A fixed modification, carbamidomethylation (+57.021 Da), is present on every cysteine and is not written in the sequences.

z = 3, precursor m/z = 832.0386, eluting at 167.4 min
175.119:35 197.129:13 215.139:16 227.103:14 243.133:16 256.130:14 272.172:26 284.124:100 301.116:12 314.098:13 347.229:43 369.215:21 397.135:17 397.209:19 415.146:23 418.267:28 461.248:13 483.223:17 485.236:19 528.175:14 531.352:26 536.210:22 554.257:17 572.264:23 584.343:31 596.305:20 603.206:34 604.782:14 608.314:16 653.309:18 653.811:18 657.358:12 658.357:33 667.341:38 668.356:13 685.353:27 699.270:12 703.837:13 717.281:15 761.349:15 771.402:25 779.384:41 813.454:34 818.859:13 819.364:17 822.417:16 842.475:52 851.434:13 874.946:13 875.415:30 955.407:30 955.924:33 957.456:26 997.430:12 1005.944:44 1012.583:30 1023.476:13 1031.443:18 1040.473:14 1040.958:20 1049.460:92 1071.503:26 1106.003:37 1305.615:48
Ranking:
1) GPELSTCLDDTPHNWYFSQAR [90%]
Elemental formula: C109H156N30O36S | Monoisotopic mass: 2493.1019 Da | Explained intensity: 41% | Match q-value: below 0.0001
Assignments: y1 = 175.119 | y4 = 461.248 | y5 = 608.314 | y7 = 957.456 | y8 = 1071.503 | y9^2 = 604.782 | y10 = 1305.615 | y10^2 = 653.309 | y11^2 = 703.837 | y12^2 = 761.349 | y13^2 = 818.859 | y16^2 = 1005.944 | y17^2 = 1049.460 | y18^2 = 1106.003 | b3 = 284.124 | b4 = 397.209 | y16-NH3^2 = 997.430 | a3 = 256.130 | a4 = 369.215 | int(EL-CO) = 215.139 | int(PE) = 227.103 | int(EL) = 243.133 | y10^2 iso1 = 653.811 | y13^2 iso1 = 819.364

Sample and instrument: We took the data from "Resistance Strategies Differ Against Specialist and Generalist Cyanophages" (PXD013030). Recorded for this sample: organism: Synechococcus; treatment: cyanophage infection. Peptides were generated by digestion with trypsin. Recorded with HCD fragmentation (instrument: Q Exactive).